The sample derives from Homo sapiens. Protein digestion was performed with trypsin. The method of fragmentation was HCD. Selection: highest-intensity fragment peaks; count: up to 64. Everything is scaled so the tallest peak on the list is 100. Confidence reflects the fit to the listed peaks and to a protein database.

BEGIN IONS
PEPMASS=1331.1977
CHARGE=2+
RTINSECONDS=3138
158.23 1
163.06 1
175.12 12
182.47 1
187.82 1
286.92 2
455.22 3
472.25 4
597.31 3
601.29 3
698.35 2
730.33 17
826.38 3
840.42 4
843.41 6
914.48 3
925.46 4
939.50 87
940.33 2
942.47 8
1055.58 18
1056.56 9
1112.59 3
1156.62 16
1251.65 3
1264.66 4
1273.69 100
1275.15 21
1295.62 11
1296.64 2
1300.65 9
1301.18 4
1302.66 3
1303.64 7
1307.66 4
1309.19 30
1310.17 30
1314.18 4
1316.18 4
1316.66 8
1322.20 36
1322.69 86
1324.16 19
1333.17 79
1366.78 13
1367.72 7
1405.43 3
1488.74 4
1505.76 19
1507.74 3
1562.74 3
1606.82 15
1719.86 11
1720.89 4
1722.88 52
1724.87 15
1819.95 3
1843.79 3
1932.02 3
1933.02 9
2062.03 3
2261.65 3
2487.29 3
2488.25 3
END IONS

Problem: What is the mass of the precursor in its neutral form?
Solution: 2660.381 Da [(m/z − 1.00728) × 2].

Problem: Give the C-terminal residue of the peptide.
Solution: That is arginine (R).

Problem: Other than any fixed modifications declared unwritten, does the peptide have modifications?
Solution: Negative.

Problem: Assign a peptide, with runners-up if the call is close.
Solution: DSLREELVITPLPSGDVAATFQFR (99%)

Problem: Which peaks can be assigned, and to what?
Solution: 175.12 is y1; 455.22 is b4-NH3; 472.25 is b4; 597.31 is y4; 601.29 is b5; 698.35 is y5; 730.33 is b6; 826.38 is b7-NH3; 843.41 is b7; 925.46 is b8-NH3; 939.50 is y8; 1055.58 is b9; 1156.62 is b10; 1264.66 is y23-H2O²⁺; 1273.69 is y23²⁺; 1295.62 is y12; 1322.20 is precursor-H2O²⁺; 1322.69 is precursor-NH3²⁺; 1366.78 is b12; 1488.74 is y14-NH3; 1505.76 is y14; 1606.82 is y15; 1722.88 is b16; 2487.29 is b23

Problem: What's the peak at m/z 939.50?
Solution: m/z 939.50 corresponds to y8, i.e. the last 8 residues (VAATFQFR), charge 1+.